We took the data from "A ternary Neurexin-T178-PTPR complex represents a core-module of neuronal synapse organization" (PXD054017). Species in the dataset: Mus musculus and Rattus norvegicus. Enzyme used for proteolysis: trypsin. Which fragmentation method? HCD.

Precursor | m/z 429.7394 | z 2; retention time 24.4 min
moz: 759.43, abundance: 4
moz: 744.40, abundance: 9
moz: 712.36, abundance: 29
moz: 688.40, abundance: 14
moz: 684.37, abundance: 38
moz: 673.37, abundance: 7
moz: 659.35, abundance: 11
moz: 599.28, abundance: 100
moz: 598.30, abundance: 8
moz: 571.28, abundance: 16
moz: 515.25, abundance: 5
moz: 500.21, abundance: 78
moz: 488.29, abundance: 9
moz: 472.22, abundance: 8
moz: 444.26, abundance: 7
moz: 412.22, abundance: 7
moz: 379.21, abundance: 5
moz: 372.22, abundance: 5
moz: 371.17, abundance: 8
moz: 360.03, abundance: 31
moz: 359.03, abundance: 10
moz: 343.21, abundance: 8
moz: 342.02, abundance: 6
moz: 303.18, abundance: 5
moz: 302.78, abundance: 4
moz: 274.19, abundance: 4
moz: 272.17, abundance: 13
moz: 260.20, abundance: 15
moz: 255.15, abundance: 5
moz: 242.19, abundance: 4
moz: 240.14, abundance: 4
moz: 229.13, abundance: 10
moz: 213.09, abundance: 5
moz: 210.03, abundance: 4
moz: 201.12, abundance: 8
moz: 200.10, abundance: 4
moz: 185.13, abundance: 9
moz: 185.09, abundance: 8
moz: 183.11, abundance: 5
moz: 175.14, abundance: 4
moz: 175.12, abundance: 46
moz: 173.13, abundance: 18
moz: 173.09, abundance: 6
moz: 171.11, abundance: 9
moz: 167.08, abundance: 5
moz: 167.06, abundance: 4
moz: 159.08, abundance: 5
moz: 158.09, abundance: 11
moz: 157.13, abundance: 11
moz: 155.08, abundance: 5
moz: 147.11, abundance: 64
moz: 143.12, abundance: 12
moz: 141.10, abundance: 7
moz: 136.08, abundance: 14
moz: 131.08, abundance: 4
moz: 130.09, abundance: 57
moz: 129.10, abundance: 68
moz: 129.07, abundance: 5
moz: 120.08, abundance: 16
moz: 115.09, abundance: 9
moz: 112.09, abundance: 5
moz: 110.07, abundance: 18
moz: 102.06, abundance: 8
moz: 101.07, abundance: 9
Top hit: [Formyl]-ARDEVIK, medium
Identified fragments:
imm. E: 102.06
imm. R-NH3: 112.09
y1-H2O: 129.10
y1-NH3: 130.09
y1: 147.11
y2-H2O: 242.19
y2: 260.20
b3: 371.17
a4: 472.22
b4: 500.21
a5: 571.28
b5: 599.28
a6: 684.37
b6: 712.36
y6: 759.43